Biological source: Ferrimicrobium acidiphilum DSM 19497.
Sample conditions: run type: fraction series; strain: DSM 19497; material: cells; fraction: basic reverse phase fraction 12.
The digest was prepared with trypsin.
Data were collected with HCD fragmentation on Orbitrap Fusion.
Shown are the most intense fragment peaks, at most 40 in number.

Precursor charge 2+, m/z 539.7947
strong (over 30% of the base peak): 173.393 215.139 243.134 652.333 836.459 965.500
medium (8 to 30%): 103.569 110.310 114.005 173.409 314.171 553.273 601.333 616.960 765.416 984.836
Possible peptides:
* IEAIVSSMTK (99%)
Chemical formula: C46H83N11O16S; Monoisotopic mass: 1077.5740 Da; Error: +0.8 ppm; Bonds covered: 4 of 9; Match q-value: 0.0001; Protein's organism: Ferrimicrobium acidiphilum; Measured neutral mass: 1077.575 Da; Order taken from the database: V5-K10
Ions assigned:
- 215.14: a2
- 243.13: b2
- 314.17: b3
- 652.33: y6
- 765.42: y7
- 836.46: y8
- 965.50: y9